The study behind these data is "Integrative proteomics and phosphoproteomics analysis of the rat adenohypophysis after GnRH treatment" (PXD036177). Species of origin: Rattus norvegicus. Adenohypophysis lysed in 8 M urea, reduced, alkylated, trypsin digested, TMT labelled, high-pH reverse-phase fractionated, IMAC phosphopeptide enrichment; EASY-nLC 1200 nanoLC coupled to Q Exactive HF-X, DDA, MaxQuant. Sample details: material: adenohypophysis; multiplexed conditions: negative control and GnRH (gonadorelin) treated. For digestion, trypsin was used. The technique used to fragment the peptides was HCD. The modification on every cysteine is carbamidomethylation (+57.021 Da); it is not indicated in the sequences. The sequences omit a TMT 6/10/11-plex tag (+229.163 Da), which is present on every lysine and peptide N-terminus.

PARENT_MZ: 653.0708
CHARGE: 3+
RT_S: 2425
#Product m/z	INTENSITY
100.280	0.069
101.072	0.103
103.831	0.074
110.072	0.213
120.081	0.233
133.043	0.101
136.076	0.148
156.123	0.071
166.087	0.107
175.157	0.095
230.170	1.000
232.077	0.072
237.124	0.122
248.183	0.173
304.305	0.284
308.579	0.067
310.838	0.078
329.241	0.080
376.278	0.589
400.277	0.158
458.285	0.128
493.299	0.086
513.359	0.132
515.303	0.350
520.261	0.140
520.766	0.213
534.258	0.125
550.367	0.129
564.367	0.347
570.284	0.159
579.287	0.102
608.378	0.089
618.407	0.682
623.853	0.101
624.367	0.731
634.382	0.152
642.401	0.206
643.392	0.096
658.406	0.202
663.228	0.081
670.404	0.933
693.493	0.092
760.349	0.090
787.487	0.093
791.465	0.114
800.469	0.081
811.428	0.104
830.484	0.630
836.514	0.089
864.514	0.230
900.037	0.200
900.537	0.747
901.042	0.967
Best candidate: GLLEAGKPDLEK
ID confidence: 98%
Also possible: none found
Chemical formula: C80[13C]12H156N17[15N]3O25; Monoisotopic mass: 1956.1864 Da; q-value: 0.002; Measured neutral mass: 1956.191 Da
Marked peaks: [(230.170, "whole tag"), (376.278, "y1"), (400.277, "b2"), (513.359, "b3"), (564.367, "b7^2+"), (618.407, "y3"), (642.401, "b4"), (658.406, "y8^2+"), (670.404, "b9^2+"), (791.465, "b11^2+"), (830.484, "y5")]